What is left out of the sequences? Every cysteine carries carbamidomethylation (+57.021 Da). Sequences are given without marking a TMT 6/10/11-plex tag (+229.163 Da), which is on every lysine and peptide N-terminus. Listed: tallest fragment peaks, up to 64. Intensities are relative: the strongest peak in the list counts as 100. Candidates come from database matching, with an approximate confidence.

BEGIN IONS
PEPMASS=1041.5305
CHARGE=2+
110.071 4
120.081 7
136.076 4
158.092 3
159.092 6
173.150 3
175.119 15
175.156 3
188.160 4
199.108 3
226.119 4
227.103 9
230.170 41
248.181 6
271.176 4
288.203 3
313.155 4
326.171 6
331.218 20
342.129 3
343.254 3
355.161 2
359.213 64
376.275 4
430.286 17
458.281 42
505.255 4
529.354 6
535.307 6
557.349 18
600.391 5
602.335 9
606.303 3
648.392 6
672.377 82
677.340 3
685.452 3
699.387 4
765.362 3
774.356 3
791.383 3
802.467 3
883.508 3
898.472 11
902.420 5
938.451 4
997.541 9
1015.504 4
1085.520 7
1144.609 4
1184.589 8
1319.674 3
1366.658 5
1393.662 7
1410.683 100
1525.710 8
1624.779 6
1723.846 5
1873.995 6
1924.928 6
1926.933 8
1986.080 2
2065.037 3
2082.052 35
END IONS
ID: EVVDPEVFFNATGCLR
Estimated probability: 99%
Alternative assignments: none close
Intensity explained: 81%
Backbone bonds with an ion: 13 of 15
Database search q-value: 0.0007
Neutral mass: 2081.046 Da
Order not fixed by the main ion series: P5-E6, G13-C14
Peak identities:
* 120.08 = immonium F
* 158.09 = y1-NH3
* 175.12 = y1
* 199.11 = PE-CO internal
* 227.10 = PE internal
* 230.17 = intact tag
* 271.18 = y2-NH3
* 288.20 = y2
* 326.17 = PEV internal
* 331.22 = a1
* 342.13 = DPE internal
* 359.21 = b1
* 430.29 = a2
* 458.28 = b2
* 505.26 = y4
* 529.35 = a3
* 557.35 = b3
* 606.30 = y5
* 672.38 = b4
* 677.34 = y6
* 774.36 = y7-NH3
* 791.38 = y7
* 898.47 = b6
* 938.45 = y8
* 997.54 = b7
* 1085.52 = y9
* 1144.61 = b8
* 1184.59 = y10
* 1393.66 = y12-NH3
* 1410.68 = y12
* 1525.71 = y13
* 1624.78 = y14
* 1723.85 = y15
* 2082.05 = precursor

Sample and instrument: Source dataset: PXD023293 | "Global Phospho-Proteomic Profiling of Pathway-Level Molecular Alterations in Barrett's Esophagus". Source organism: Homo sapiens. Conditions of this sample: material: esophageal biopsy; multiplexed: Barrett's esophagus, paired adjacent normal and non-Barrett's control biopsies. enzyme=trypsin. Instrument: Q Exactive HF-X. The peak lists were processed by MaxQuant, which moves fragments of known charge to their 1+ m/z.